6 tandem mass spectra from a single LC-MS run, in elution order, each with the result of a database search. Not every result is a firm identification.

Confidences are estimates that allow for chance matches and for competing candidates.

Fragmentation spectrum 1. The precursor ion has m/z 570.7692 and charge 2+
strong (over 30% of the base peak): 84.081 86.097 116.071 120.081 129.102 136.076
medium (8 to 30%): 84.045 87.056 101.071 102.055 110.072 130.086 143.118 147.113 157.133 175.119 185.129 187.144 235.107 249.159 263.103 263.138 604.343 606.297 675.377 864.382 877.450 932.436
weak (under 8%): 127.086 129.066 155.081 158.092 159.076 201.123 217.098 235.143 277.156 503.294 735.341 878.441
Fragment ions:
120.08,imm. F
86.10,imm. L/I
175.12,y1+
87.06,imm. N
263.10,b2+
235.11,a2+
675.38,y6+
604.34,y5+
503.29,y4+
158.09,y1-NH3+
What it could be: {"FDSDATTLNR selected as M+1": 0.85, "none of these": 0.15}
Molecular formula: C47H74N14O19

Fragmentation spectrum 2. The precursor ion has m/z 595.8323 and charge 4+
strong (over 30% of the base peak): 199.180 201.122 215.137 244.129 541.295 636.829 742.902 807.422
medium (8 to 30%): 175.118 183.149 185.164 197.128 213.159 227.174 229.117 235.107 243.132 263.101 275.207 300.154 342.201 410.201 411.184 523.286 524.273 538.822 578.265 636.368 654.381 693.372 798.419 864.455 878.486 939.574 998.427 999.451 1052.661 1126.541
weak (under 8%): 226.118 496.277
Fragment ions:
636.83,y10++
199.18,int. LI-CO
541.30,b5+
807.42,y13++
742.90,y12++
201.12,int. DL-CO
215.14,int. IE-CO
244.13,int. DK
243.13,int. IE
275.21,y2+
411.18,b4-NH3+
693.37,y11++
654.38,b6+
185.16,int. VL-CO
227.17,int. LI
342.20,int. DLI
636.37,b6-H2O+
523.29,b5-H2O+
229.12,int. DL
524.27,b5-NH3+
300.15,int. LAD
410.20,b4-H2O+
213.16,int. VL
798.42,y13-H2O++
878.49,b8-H2O+
What it could be: {"QLADLIIEVLPTRLDQD[+57.0215]DKK": 0.15, "QLADLIIEVLPTRLD[+57.0215]QDDKK": 0.10, "QLADLIIEVLPTRLDQDD[+57.0215]KK": 0.10, "none of these": 0.65}

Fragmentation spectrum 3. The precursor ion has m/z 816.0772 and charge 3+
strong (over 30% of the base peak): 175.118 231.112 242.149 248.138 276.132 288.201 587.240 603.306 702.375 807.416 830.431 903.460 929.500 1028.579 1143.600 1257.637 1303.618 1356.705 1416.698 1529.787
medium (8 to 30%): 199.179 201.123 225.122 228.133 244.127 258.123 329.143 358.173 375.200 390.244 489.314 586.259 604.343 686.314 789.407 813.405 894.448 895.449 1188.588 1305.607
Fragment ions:
242.15,b2+
175.12,y1+
1303.62,y11+
903.46,y8+
1143.60,b10+
1416.70,y12+
1529.79,y13+
375.20,int. FQV
489.31,y4+
1188.59,y10+
225.12,b2-NH3+
390.24,y3+
604.34,y5+
What it could be: {"IQADDFQVLLDD[+57.0215]INNADVSKR": 0.70, "none of these": 0.30}

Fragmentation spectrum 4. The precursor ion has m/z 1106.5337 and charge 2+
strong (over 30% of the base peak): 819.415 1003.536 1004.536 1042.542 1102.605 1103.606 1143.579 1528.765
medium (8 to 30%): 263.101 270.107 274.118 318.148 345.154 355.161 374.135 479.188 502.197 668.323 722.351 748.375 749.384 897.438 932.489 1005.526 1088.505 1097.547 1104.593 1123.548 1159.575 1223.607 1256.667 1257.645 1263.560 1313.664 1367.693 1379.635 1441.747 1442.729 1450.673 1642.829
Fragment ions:
1042.54,y9+
1143.58,y10+
1528.77,y14+
1441.75,y13+
1256.67,y11+
263.10,b2+
668.32,int. PEQLAE
479.19,b4-H2O+
355.16,int. PEQ
1367.69,y12-NH3+
What it could be: {"FDFSWSGQLTPEQLAEVEK selected as M+1": 0.90}
Molecular formula: C101H147N23O33

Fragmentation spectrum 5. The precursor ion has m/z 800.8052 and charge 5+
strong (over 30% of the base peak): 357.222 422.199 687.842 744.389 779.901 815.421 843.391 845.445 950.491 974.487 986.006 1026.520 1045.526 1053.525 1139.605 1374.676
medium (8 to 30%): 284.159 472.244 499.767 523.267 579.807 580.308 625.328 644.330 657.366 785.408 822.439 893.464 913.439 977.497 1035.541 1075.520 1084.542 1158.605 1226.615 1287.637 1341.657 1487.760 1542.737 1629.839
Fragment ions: no assignments
What it could be: unknown

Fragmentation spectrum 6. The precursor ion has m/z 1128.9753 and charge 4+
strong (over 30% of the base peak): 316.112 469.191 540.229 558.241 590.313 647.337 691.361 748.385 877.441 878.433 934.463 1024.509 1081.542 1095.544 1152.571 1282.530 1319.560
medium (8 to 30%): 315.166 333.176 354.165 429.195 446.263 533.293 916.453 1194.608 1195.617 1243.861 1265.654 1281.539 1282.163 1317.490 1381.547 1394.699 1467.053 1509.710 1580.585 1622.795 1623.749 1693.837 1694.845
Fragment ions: no assignments
What it could be: none found

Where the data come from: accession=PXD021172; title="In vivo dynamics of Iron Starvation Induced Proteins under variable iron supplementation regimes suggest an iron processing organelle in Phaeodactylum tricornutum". organism=Phaeodactylum tricornutum. Recorded for this sample: material: cells. The sample was digested using trypsin. Acquisition was done on Q Exactive Plus.